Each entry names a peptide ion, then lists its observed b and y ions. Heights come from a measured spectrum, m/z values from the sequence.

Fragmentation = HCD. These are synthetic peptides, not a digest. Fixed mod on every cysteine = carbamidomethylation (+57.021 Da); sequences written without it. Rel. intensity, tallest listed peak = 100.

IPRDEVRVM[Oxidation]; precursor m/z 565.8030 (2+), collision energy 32
166.053 100 y1
265.122 20 y2
367.245 9 b3
421.223 9 y3
433.746 88 b7^2
460.735 17 y7^2
482.272 32 b4
483.280 33 b8^2
509.261 38 y8^2
520.291 44 y4
611.315 71 b5
649.334 17 y5
710.383 15 b6
764.361 27 y6

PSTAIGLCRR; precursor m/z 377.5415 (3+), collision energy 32
175.119 27 y1
185.092 5 b2
302.671 1 y4^2
331.182 6 y5^2
387.724 12 y6^2
423.242 17 y7^2
473.766 33 y8^2
478.753 1 b9^2
491.251 2 y3
517.282 100 y9^2
661.356 6 y5
774.440 2 y6

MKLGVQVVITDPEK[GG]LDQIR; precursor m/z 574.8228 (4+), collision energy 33
175.119 7 y1
260.143 3 b2
288.203 4 y2
329.191 5 b6^2
378.725 3 b7^2
416.262 9 y3
430.248 3 b4
443.759 4 y6^2
529.317 6 b5
531.289 17 y4
556.807 100 y8^2
614.320 12 y9^2
641.365 3 b12^2
644.373 24 y5
657.375 17 b6
664.844 10 y10^2
721.386 9 y11^2
756.444 22 b7
855.512 8 b8
886.510 12 y6
1015.553 6 y7
1112.606 28 y8
1227.633 7 y9
1328.680 7 y10

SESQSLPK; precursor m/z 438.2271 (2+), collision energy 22
147.113 3 y1
217.082 53 b2
244.166 28 y2
304.114 3 b3
330.190 4 y6^2
357.250 3 y3
394.711 2 y7^2
444.282 8 y4
519.205 1 b5
572.340 6 y5
632.289 2 b6
659.372 100 y6
788.415 3 y7

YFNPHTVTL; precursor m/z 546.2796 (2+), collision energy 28
132.102 49 y1
233.150 100 y2
311.139 81 b2
330.150 1 b5^2
332.218 1 y3
380.674 7 b6^2
391.214 4 y7^2
425.182 20 b3
430.208 6 b7^2
433.266 3 y4
464.748 3 y8^2
480.732 7 b8^2
522.235 1 b4
570.325 95 y5
659.294 8 b5
667.377 80 y6
760.341 14 b6
781.420 64 y7
859.410 23 b7
928.489 31 y8
960.457 18 b8

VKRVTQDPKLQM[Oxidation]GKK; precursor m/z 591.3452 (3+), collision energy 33
147.113 8 y1
332.229 1 y3
414.240 6 b7^2
424.755 4 y7^2
473.281 97 y8^2
479.265 2 y4
526.814 3 b9^2
583.356 2 b10^2
607.323 3 y5
647.385 1 b11^2
712.446 2 b6
720.407 13 y6
720.903 1 b12^2
749.414 1 b13^2
813.461 4 b14^2
827.473 100 b7
848.502 3 y7
945.555 3 y8

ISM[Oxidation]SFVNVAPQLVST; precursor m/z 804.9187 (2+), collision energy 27
120.066 9 y1
201.123 4 b2
207.098 44 y2
306.166 9 y3
348.159 6 b3
419.250 4 y4
435.191 7 b4
582.259 17 b5
644.361 100 y6
681.328 32 b6
715.398 79 y7
795.371 19 b7
894.439 70 b8
928.510 7 y9
965.476 85 b9
1027.578 2 y10
1190.587 35 b11
1303.672 22 b12
1402.740 5 b13

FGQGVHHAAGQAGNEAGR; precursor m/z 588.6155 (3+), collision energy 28
175.119 3 y1
205.097 18 b2
232.140 6 y2
273.635 4 y5^2
303.178 19 y3
333.156 15 b3
337.664 4 y7^2
382.185 7 b7^2
390.177 5 b4
401.694 3 y8^2
417.704 21 b8^2
430.204 3 y9^2
432.220 13 y4
453.222 36 b9^2
465.723 3 y10^2
481.733 19 b10^2
489.246 5 b5
501.242 3 y11^2
545.763 78 b11^2
546.263 60 y5
569.771 19 y12^2
581.281 43 b12^2
603.284 100 y6
609.792 11 b13^2
626.305 8 b6
638.300 41 y13^2
666.813 5 b14^2
674.322 86 y7
687.835 11 y14^2
716.345 90 y15^2
731.335 7 b15^2
763.363 13 b7
766.853 3 b16^2
780.375 14 y16^2
802.380 12 y8
808.885 66 y17^2
834.401 8 b8
859.402 41 y9
905.438 7 b9
930.439 25 y10
962.459 13 b10
1001.476 14 y11
1090.518 6 b11
1138.535 5 y12

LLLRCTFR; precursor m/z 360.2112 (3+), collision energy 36
175.119 100 y1
227.175 12 b2
292.136 2 y4^2
322.187 23 y2
370.187 18 y5^2
423.235 26 y3
426.729 93 y6^2
483.271 70 y7^2
583.266 69 y4

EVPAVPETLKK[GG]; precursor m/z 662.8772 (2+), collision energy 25
229.118 5 b2
261.156 1 y1
389.251 2 y2
397.208 9 b4
415.243 3 y6^2
464.777 4 y7^2
496.277 13 b5
548.822 100 y9^2
603.382 1 y4
732.425 1 y5
829.478 91 y6
928.546 6 y7
999.583 3 y8
1096.636 14 y9

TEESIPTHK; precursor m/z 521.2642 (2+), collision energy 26
147.113 5 y1
231.098 77 b2
284.172 6 y2
360.140 18 b3
385.219 3 y3
406.219 10 y7^2
447.172 13 b4
470.740 8 y8^2
482.272 82 y4
560.256 4 b5
595.356 12 y5
682.388 42 y6
811.431 100 y7
895.416 3 b8
940.473 4 y8